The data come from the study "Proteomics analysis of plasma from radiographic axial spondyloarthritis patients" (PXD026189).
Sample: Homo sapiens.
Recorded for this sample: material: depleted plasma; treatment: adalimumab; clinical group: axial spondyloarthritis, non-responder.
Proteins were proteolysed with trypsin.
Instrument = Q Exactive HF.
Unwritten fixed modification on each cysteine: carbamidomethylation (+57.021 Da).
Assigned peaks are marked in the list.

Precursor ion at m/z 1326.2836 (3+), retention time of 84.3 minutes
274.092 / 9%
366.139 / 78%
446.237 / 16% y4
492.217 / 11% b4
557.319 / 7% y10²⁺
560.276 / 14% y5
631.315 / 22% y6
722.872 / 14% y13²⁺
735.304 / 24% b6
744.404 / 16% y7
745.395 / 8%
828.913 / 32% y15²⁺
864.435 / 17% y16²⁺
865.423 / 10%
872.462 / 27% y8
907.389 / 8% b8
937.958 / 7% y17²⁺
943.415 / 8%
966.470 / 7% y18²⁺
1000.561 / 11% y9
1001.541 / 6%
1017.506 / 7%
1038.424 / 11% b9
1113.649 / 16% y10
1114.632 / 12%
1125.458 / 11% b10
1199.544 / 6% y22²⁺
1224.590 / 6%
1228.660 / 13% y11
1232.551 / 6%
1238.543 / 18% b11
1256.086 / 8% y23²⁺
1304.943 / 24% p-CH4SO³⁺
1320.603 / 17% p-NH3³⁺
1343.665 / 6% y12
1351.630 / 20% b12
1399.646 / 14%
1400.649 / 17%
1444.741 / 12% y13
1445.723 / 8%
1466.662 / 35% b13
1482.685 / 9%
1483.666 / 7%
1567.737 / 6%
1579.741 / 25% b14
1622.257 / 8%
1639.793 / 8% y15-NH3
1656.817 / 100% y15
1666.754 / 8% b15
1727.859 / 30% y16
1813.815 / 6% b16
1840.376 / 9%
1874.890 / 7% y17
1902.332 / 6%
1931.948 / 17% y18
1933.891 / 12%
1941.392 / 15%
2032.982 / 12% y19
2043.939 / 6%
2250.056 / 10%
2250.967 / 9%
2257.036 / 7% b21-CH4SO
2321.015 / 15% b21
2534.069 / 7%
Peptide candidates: {"YRGDQDATMSILDISM[Oxidation]MTGFAPDTDDLKQLANGVDR": "80%", "YRGDQDATMSILDISMM[Oxidation]TGFAPDTDDLKQLANGVDR": "20%"}
Localization is not certain.
Protein's organism: Homo sapiens; Precursor neutral mass: 3975.829 Da